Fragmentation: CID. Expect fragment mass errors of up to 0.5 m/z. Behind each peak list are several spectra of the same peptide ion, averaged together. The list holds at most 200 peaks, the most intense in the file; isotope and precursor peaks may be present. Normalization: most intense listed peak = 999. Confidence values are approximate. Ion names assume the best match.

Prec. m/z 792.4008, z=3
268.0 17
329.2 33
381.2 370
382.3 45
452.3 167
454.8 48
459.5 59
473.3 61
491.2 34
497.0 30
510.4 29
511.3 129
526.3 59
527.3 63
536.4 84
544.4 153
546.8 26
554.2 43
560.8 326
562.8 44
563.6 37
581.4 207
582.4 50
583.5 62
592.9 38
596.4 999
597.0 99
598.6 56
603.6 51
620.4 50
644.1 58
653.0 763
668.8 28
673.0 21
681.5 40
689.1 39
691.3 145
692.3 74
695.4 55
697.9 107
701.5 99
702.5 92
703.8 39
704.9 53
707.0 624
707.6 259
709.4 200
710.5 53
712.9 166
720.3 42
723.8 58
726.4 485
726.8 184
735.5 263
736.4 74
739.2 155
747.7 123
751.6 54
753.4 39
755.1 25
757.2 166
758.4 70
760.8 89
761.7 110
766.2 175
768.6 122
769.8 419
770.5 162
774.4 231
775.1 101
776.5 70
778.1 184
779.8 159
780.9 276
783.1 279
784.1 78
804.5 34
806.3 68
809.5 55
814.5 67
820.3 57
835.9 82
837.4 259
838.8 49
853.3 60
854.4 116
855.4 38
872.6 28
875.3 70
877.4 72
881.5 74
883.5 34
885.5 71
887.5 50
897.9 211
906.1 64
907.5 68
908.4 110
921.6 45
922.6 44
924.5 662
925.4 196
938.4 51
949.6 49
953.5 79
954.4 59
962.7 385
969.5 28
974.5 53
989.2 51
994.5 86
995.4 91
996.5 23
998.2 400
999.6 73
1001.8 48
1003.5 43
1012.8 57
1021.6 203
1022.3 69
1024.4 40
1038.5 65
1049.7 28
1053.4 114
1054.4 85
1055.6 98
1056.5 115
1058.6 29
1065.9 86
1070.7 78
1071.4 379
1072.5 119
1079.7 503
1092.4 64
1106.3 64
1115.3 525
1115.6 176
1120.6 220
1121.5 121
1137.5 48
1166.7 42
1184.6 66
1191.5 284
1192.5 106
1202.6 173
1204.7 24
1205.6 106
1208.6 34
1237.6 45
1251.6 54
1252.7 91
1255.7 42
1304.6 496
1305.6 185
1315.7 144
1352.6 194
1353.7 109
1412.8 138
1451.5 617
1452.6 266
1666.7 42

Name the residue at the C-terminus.
That is lysine (K).

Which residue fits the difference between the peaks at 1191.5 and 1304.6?
Measured gap 113.1 versus residue mass 113.1: a match to leucine or isoleucine (L/I).

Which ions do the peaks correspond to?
{"381.2": "y3", "382.3": "y3 isotope", "452.3": "y4", "536.4": "y9^2+ or b5-18", "554.2": "b5", "560.8": "b10^2+", "581.4": "y5", "582.4": "y5 isotope", "592.9": "y10^2+", "596.4": "b11^2+", "653.0": "b12^2+", "691.3": "y6-18", "709.4": "y6", "710.5": "y6 isotope", "726.4": "b13^2+", "760.8": "b14-18^2+", "769.8": "b14^2+", "837.4": "y7", "897.9": "b16^2+", "908.4": "b8", "924.5": "y8", "925.4": "y8 isotope", "962.7": "b17^2+", "998.2": "b18^2+", "1021.6": "b9", "1053.4": "y9-18", "1054.4": "y9-18 isotope", "1071.4": "y9", "1072.5": "y9 isotope", "1079.7": "b19^2+", "1115.3": "b20^2+", "1120.6": "b10", "1121.5": "b10 isotope", "1184.6": "y10", "1191.5": "b11", "1192.5": "b11 isotope", "1255.7": "y11", "1304.6": "b12", "1305.6": "b12 isotope", "1451.5": "b13", "1452.6": "b13 isotope", "1666.7": "b15"}

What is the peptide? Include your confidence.
#1 VPDQNPQEIVALFSQQEAYAK (confidence 99%)